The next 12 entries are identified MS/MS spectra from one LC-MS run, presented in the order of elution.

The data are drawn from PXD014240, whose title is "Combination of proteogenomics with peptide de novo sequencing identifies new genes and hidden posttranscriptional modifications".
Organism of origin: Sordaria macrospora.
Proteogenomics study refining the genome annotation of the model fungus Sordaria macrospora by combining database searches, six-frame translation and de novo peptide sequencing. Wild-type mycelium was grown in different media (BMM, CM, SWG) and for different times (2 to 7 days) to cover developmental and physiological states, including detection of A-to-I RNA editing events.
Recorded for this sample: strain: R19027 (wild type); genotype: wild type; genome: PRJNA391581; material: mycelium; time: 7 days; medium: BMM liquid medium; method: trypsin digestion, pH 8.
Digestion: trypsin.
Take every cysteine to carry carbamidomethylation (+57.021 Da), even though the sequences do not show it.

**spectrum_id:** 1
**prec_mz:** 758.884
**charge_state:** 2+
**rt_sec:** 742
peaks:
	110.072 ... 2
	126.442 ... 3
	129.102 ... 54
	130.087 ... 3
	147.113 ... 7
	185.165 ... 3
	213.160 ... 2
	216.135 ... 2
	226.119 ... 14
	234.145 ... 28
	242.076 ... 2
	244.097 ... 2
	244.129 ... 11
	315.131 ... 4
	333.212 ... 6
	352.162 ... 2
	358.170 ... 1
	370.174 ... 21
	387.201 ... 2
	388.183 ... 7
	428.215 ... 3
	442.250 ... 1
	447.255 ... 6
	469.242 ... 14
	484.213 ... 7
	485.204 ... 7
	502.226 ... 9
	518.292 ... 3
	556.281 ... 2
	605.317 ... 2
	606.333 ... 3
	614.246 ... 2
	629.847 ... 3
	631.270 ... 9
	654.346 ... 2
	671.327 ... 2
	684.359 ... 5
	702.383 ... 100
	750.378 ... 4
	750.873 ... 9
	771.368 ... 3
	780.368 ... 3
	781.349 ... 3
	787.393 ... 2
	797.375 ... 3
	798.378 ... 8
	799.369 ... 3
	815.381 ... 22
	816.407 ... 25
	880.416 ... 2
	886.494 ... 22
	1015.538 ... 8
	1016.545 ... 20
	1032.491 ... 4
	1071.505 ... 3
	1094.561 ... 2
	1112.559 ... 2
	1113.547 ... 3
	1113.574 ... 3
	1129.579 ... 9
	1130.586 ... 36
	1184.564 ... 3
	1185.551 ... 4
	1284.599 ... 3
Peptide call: GSDKNEALPSANVSK
Chance of being right: 0.99
Ions assigned: y7 702.38, y1-H2O 129.10, y2 234.15, b8 815.38, y9 886.49, b4-H2O 370.17, int(PSANV) 469.24, int(DK) 244.13, b6 631.27, y11 1129.58, b5 502.23, y10 1015.54, b8-NH3 798.38, y1 147.11, b4 388.18, b5-NH3 485.20, b5-H2O 484.21, y4 447.26, y3 333.21, y7-H2O 684.36, parent-NH3++ 750.38, int(NEA) 315.13, y1-NH3 130.09, y5 518.29, b8-H2O 797.38, b12 1184.56, int(NEAL) 428.22, b3-H2O 242.08, y6 605.32, a8 787.39, b6-NH3 614.25, y11-NH3 1112.56, y11-H2O++ 556.28, y2-H2O 216.14, int(DKN) 358.17

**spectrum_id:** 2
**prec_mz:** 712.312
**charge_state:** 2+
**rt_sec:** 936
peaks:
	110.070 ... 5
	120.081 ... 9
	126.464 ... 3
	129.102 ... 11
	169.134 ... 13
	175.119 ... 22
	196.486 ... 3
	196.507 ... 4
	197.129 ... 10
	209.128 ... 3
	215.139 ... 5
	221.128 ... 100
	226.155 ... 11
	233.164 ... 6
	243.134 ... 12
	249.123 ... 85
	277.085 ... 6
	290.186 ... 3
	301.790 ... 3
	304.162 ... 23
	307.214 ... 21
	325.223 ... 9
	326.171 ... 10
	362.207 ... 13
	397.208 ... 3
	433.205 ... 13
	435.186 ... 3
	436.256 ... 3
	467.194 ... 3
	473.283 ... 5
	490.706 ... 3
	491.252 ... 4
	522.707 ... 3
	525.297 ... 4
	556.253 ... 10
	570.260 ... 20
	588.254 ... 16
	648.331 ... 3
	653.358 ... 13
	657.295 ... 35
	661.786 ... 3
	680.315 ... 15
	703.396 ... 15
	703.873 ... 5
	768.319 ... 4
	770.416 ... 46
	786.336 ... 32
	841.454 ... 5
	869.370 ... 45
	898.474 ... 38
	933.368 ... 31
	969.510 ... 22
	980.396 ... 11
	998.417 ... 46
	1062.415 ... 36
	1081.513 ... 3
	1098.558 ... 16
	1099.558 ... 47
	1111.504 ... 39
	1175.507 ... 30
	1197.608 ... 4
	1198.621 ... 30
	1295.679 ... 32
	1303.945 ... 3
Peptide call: TFLEM(+15.99)ESHEER
Chance of being right: 0.99
Ions assigned: a2 221.13, b2 249.12, y8-CH4SO 998.42, y7-CH4SO 869.37, y9-CH4SO 1111.50, y8 1062.42, y5 657.30, y6 786.34, y7 933.37, y9 1175.51, y2 304.16, y1 175.12, y4 570.26, y9++ 588.25, parent-CH4SO++ 680.32, b3 362.21, y3 433.21, int(LE) 243.13, y9-CH4SO++ 556.25, imm(F) 120.08, int(EM(+15.99)) 277.09, imm(H) 110.07, int(LE-CO) 215.14, y6-H2O 768.32, b4 491.25, y8-H2O++ 522.71, y7++ 467.19, y10++ 661.79
Looks chimeric with: KPVEAGAPAEANLR (2+), giving b2 226.16, b3 325.22, y4 473.28, b7 653.36, y7 770.42, y8 841.45, y9 898.47, y10 969.51, y11 1098.56

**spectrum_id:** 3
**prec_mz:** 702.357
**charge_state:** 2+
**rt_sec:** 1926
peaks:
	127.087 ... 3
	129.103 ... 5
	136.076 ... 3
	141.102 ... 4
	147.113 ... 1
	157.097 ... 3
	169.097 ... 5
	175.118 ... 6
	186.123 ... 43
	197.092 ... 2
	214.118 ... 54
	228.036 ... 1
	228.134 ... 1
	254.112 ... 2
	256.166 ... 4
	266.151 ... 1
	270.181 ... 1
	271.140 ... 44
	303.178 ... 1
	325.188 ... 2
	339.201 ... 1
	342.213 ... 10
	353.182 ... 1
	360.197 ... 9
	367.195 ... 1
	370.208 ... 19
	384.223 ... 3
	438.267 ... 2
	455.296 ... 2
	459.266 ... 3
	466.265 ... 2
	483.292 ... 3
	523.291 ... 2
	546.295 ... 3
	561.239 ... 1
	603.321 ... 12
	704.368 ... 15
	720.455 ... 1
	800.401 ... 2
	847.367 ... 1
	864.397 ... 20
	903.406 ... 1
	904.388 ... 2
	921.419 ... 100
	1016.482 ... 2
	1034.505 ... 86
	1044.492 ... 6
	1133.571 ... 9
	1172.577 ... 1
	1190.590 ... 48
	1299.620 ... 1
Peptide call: NVGVLGCTGSVGQR
Chance of being right: 0.99
Ions assigned: y9 921.42, y10 1034.51, b2 214.12, y12 1190.59, b3 271.14, a2 186.12, y8 864.40, b4 370.21, y7 704.37, y6 603.32, a4 342.21, y11 1133.57, y3 360.20, y1 175.12, int(VG-CO) 129.10, int(VGV) 256.17, int(VG) 157.10, y4 459.27, y5 546.30, b5 483.29, a5 455.30, b3-NH3 254.11, b6-NH3 523.29, y9-NH3 904.39, b2-NH3 197.09, b5-NH3 466.27, int(GVL) 270.18, b4-NH3 353.18, y9-H2O 903.41, y8-NH3 847.37, y12-H2O 1172.58, y2 303.18

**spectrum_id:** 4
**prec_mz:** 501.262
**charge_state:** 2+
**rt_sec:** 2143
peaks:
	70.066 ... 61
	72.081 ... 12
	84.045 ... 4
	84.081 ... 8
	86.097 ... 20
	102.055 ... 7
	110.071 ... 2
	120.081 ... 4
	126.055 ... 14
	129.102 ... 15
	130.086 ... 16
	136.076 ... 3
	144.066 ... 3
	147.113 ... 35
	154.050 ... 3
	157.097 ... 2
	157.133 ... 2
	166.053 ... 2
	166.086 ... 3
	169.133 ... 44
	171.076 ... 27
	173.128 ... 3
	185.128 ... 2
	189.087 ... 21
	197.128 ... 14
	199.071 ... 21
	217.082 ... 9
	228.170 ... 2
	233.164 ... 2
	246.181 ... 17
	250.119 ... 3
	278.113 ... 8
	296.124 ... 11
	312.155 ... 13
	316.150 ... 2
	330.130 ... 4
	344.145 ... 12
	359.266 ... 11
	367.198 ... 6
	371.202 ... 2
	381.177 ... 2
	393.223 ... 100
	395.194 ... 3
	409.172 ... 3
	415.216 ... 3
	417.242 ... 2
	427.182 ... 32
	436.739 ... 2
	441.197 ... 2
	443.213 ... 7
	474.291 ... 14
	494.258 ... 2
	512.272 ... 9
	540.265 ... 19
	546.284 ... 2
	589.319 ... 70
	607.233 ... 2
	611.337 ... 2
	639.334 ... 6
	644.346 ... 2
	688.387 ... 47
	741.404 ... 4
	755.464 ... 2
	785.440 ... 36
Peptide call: ESPVDDIVK
Chance of being right: 0.99
Ions assigned: y7++ 393.22, y5 589.32, imm(P) 70.07, y6 688.39, int(PV-CO) 169.13, y7 785.44, y1 147.11, int(PVDD) 427.18, a2 189.09, b2-H2O 199.07, imm(L/I) 86.10, int(PVDDI) 540.27, y2 246.18, y1-NH3 130.09, y1-H2O 129.10, int(PV) 197.13, y4 474.29, int(PVD) 312.16, imm(V) 72.08, int(DDI) 344.15, b3-H2O 296.12, y3 359.27, b2 217.08, imm(K-NH3) 84.08, int(VDDI) 443.21, a1 102.06, int(PVDDIV) 639.33, imm(E-H2O) 84.05, int(VDD) 330.13, b4-H2O 395.19, y8++ 436.74, y2-H2O 228.17

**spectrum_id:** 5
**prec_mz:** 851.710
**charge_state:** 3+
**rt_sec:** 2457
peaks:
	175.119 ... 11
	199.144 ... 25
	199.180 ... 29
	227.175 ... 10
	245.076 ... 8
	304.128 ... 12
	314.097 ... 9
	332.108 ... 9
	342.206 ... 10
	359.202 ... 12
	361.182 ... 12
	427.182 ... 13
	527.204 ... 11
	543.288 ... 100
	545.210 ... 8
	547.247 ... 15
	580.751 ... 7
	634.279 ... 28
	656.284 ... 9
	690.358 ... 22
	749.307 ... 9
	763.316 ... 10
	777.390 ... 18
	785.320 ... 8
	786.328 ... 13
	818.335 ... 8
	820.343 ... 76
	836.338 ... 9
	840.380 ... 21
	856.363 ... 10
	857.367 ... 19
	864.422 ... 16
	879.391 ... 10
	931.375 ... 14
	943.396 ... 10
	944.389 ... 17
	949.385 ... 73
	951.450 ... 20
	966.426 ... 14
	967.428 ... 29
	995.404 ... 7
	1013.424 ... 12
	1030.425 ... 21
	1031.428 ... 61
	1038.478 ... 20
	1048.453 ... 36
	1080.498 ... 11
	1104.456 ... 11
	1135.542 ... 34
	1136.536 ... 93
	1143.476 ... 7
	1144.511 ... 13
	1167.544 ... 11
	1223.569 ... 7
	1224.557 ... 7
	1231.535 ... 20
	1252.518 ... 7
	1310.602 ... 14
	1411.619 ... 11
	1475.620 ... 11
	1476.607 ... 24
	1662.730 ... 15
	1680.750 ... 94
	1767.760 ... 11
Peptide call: VVFPGAGAGASEGSNGM(+15.99)VEGESGEGER
Chance of being right: 0.90
Ions assigned: y8 820.34, y9 949.39, y10-NH3 1031.43, y10 1048.45, y6 634.28, b2 199.14, y5 547.25, y9-H2O 931.38, y3 361.18, y1 175.12, y24++ 1104.46, y7 763.32, y12 1252.52
Looks chimeric with: LIDESLSSAEYM(+15.99)GNR (2+), giving b2 227.18, y5 656.28, y6 785.32, y7 856.36, y8 943.40, y9 1030.43

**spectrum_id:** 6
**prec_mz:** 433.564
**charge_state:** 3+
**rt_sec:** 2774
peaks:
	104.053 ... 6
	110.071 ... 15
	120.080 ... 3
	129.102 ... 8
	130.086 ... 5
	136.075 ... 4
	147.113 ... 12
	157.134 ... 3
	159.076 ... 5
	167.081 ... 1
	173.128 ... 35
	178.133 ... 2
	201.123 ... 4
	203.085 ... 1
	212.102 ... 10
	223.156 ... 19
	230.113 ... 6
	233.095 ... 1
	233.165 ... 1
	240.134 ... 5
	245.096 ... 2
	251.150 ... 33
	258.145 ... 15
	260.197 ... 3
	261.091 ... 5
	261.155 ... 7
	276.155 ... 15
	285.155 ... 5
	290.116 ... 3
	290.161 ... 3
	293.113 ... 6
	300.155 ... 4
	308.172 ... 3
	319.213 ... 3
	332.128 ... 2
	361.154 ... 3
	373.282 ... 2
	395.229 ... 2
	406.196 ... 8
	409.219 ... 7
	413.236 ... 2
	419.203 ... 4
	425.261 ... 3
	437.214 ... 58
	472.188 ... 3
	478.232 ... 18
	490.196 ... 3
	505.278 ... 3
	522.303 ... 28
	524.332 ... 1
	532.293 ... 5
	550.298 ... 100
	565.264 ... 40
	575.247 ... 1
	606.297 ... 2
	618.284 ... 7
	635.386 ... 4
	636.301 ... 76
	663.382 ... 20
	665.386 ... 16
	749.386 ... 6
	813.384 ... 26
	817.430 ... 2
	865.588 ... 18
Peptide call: HIGELIASAMEK
Chance of being right: 0.99
Ions assigned: b5 550.30, y6 636.30, b4 437.21, y5 565.26, b2 251.15, a5 522.30, b6 663.38, a2 223.16, y4 478.23, y2 276.16, y2-H2O 258.15, imm(H) 110.07, y1 147.11, int(ASA-H2O) 212.10, y1-H2O 129.10, a4 409.22, y7 749.39, imm(M) 104.05, int(ASA) 230.11, int(AS) 159.08, b5-H2O 532.29, int(ME) 261.09, y1-NH3 130.09, a6 635.39, int(IGE) 300.16, b4-H2O 419.20, b3 308.17, int(ASAM) 361.15, int(SAM) 290.12, b3-H2O 290.16, int(AME) 332.13, int(IGEL) 413.24, int(AM) 203.09, int(ME-CO) 233.10

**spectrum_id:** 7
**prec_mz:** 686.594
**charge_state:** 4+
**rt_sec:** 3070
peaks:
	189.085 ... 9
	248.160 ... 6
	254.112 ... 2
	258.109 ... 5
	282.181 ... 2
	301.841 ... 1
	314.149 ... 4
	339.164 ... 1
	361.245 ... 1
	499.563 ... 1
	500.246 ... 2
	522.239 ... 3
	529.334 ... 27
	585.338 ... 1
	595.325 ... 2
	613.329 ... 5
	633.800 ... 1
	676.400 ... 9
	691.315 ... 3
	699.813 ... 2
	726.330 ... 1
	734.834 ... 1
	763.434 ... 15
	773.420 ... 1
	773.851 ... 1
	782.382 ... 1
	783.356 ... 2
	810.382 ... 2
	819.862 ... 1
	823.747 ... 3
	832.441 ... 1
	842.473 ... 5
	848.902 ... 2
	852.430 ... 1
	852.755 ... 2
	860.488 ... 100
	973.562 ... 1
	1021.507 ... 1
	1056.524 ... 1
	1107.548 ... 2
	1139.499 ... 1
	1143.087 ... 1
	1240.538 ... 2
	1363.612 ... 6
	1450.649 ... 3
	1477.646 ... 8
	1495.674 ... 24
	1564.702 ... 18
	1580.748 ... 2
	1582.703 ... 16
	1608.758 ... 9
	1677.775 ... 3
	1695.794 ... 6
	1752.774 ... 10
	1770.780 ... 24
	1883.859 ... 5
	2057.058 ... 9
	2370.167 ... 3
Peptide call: TSSPSATAEEHRDSLSNLPSFPAITK
Chance of being right: 0.90
Ions assigned: y8 860.49, y5 529.33, b17 1770.78, y7 763.43, b17-H2O 1752.77, y6 676.40, b2 189.09, y2 248.16, b18 1883.86, b3-H2O 258.11, int(PSFPAI) 613.33, y8-H2O 842.47, int(PSFPA) 500.25, int(PAI) 282.18, y24+++ 852.43, y3 361.25, y9 973.56, y19++ 1056.52, b16-H2O++ 819.86

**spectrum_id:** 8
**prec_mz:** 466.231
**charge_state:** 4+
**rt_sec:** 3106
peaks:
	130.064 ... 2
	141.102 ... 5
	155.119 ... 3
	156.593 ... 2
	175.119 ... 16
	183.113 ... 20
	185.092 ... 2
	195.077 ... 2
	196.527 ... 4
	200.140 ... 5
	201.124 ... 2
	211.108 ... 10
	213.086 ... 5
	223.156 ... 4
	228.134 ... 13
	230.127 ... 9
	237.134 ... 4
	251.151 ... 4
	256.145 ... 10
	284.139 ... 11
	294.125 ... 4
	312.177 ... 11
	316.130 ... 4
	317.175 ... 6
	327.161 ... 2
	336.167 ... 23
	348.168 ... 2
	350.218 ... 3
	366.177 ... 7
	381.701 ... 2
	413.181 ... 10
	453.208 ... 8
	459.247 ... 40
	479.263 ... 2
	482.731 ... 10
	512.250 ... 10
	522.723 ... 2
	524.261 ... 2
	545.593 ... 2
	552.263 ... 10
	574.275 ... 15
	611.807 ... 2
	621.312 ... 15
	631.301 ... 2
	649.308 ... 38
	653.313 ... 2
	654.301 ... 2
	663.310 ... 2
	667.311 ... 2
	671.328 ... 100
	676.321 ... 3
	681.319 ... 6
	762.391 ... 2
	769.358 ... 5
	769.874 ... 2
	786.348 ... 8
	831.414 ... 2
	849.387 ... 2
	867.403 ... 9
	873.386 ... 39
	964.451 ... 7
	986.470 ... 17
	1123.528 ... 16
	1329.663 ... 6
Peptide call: INPWEVHISDPDFHR
Chance of being right: 0.99
Ions assigned: y5 671.33, y3 459.25, y7 873.39, int(PWEVH) 649.31, y5++ 336.17, int(IS-H2O) 183.11, y8 986.47, y9 1123.53, y1 175.12, y4 574.28, b2 228.13, int(PW) 284.14, y2 312.18, b2-NH3 211.11, int(PWEV) 512.25, int(PWE) 413.18, int(PW-CO) 256.15, y3++ 230.13, y6 786.35, int(HISD) 453.21, int(EVH) 366.18, int(DP) 213.09, y12++ 769.36, a2 200.14, int(VH) 237.13, int(HI-CO) 223.16, int(WE) 316.13, int(HI) 251.15, y11++ 676.32, int(VHI) 350.22, y10++ 611.81, y13+++ 545.59, int(DP-CO) 185.09, y11-H2O++ 667.31, int(EVHI) 479.26, y5-NH3 654.30, int(EVH-H2O) 348.17, int(PWEVHI) 762.39, y5-H2O 653.31, y2++ 156.59, int(IS) 201.12, y5-H2O++ 327.16

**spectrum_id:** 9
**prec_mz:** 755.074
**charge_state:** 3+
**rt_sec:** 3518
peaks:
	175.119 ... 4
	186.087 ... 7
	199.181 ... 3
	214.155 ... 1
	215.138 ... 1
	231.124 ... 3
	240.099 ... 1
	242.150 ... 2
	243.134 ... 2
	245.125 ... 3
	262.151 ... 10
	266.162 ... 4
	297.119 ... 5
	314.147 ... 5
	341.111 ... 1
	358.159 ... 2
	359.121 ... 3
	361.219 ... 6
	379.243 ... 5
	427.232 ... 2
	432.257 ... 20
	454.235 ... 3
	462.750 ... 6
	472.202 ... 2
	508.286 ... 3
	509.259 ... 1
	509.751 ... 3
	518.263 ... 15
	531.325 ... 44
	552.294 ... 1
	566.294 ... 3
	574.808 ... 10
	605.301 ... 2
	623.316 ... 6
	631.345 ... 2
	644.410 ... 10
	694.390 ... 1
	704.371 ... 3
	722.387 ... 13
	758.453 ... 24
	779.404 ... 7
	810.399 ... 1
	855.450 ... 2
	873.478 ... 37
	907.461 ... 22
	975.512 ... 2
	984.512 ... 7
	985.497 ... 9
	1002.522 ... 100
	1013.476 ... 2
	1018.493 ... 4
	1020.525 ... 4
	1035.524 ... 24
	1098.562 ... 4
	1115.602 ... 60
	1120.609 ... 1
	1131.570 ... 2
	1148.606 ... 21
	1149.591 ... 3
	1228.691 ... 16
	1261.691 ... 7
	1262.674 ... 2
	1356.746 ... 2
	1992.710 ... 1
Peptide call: KHLEDVGQQLIEDNIVAVSR
Chance of being right: 0.99
Ions assigned: y9 1002.52, y10 1115.60, y5 531.33, y8 873.48, b9 1035.52, y7 758.45, b8 907.46, b10 1148.61, y4 432.26, y11 1228.69, b9++ 518.26, b6 722.39, y2 262.15, y6 644.41, b10++ 574.81, y9-NH3 985.50, y9-H2O 984.51, b7 779.40, b11 1261.69, int(GQ) 186.09, b5 623.32, y3 361.22, b3 379.24, int(GQQ) 314.15, y1 175.12, b2 266.16, b9-NH3 1018.49, b4 508.29, b10-NH3++ 566.29, b9-NH3++ 509.75, y2-NH3 245.13, b6-H2O 704.37, int(EDN) 359.12, b8++ 454.24, int(LE) 243.13, y12 1356.75, int(IEDN) 472.20, b10-NH3 1131.57, b11++ 631.35, int(LED) 358.16, int(QL) 242.15, int(GQQL) 427.23, b5-H2O 605.30, a6 694.39, int(EDN-H2O) 341.11, int(QL-CO) 214.16, a10 1120.61, int(LE-CO) 215.14, b9-H2O++ 509.26, b14++ 810.40

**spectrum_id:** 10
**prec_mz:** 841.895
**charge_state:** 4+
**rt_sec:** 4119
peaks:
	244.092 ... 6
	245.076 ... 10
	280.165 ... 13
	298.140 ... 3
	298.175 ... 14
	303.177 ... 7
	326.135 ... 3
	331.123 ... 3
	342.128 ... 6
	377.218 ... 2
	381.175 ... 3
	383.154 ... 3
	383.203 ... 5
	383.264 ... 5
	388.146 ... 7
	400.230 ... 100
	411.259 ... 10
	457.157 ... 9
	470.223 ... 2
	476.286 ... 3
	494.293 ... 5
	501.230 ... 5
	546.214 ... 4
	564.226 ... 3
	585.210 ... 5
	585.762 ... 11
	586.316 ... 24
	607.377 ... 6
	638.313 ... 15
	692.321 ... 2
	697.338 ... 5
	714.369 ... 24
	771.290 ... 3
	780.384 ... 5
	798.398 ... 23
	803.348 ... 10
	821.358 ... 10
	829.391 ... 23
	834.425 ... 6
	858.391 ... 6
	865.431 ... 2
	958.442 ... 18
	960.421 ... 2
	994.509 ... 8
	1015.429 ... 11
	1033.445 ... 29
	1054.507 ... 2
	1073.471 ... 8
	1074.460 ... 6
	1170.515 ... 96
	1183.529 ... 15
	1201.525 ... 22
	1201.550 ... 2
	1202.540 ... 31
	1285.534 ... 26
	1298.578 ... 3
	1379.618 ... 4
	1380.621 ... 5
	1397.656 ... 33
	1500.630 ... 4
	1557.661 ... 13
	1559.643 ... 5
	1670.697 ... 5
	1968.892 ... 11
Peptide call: EDVGYKEPDPAPVPTVLGSQDPDEDQWPGAR
Chance of being right: 0.99
Ions assigned: y4 400.23, y10 1170.52, b13 1397.66, b9 1033.45, y11 1285.53, y5 586.32, y6 714.37, y7 829.39, b15++ 798.40, b11 1201.53, y8 958.44, b11-H2O 1183.53, int(VPT) 298.18, y14 1557.66, int(VPT-H2O) 280.17, b9-H2O 1015.43, y10++ 585.76, int(PTVL) 411.26, b7 821.36, b7-H2O 803.35, b2 245.08, int(DPDE) 457.16, y9 1073.47, int(GSQD) 388.15, y3 303.18, int(PVPTVL) 607.38, int(QD) 244.09, int(EPD) 342.13, b13-NH3 1380.62, int(PDEDQ) 585.21, y6-NH3 697.34, y4-NH3 383.20, int(PVPTV) 494.29, b5-H2O 546.21, y13 1500.63, b4-H2O 383.15, b5 564.23, int(PDEDQW) 771.29, b3-H2O 326.14, int(SQD) 331.12, int(PDPA) 381.18, b12 1298.58, int(KEPD) 470.22, b6 692.32

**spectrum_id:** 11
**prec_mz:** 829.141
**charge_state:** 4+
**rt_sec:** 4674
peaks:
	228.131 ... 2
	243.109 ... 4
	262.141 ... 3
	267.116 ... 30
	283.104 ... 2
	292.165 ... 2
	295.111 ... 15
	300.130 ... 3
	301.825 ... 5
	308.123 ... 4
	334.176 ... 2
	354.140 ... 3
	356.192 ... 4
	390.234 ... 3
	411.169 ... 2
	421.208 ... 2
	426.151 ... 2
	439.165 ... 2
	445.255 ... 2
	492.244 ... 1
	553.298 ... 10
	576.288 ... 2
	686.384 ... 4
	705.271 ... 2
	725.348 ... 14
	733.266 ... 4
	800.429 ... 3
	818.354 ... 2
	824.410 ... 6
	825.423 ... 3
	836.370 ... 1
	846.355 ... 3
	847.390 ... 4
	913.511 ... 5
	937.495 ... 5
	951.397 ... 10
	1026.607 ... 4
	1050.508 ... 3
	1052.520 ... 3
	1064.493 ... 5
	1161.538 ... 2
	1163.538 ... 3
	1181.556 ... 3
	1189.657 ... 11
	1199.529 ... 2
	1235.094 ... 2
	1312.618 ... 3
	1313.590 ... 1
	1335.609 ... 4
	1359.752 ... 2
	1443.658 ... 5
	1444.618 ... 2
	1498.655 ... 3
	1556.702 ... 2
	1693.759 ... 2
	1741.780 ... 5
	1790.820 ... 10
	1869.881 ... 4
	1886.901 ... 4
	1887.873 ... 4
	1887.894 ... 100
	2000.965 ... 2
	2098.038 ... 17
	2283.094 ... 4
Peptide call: MYMSGYLANGQPLPPHLMMEDIVGDYKDK
Chance of being right: 0.99
Ions assigned: y16 1887.89, a2 267.12, y18 2098.04, b2 295.11, y6 725.35, y4 553.30, y15 1790.82, y7 824.41, y8 937.50, y12 1443.66, b6 733.27, y16-H2O 1869.88, int(SGY) 308.12, int(ANG) 243.11, y20 2283.09, y14++ 847.39, b7 846.36, y10 1181.56, y11 1312.62, y10-H2O 1163.54, y2 262.14, int(NGQ) 300.13, y9 1052.52, y3 390.23, int(SGYL) 421.21, int(YMSG) 439.17, b3 426.15, a7 818.35, int(GYL) 334.18, y13 1556.70, y14 1693.76, y17 2000.97, a6 705.27, int(YK) 292.17, int(LPPH) 445.26, b12 1313.59
Looks chimeric with: INAGIYILNPSVIDR (2+), giving b4 356.19, y6 686.38, y7 800.43, y8 913.51, y10 1189.66, y12 1359.75

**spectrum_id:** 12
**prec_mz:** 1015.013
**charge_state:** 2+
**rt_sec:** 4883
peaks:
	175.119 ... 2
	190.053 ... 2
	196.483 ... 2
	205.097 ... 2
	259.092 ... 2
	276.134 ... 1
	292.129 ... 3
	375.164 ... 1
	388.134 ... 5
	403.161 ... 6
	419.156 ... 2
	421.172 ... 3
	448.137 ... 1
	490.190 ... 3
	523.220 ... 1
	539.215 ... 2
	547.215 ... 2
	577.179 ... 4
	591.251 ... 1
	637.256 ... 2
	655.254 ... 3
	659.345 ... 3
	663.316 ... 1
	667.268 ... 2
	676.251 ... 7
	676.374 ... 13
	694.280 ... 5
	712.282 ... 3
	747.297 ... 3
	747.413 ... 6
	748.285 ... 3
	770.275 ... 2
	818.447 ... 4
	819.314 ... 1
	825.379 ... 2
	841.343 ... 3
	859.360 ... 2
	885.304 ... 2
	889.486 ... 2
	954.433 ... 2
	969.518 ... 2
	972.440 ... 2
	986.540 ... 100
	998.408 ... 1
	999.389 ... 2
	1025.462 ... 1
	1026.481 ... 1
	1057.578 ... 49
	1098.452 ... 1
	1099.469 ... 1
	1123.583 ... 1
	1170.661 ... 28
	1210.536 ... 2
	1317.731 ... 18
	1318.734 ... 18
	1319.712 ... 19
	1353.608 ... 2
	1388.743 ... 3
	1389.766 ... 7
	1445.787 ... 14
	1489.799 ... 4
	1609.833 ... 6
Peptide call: FGSEYGAFLAPAAAPYLQR
Chance of being right: 0.99
Ions assigned: y9 986.54, y10 1057.58, y11 1170.66, y12 isotope 1318.73, y12 1317.73, y14 1445.79, y5 676.37, y6 747.41, b4-H2O 403.16, b7-H2O 694.28, y7 818.45, b3 292.13, b8-H2O 841.34, y5-NH3 659.35, b4 421.17, b9-H2O 954.43, y1 175.12, y9-NH3 969.52, b9 972.44, b8 859.36, b2 205.10, y8 889.49, int(GAF) 276.13, b10-H2O 1025.46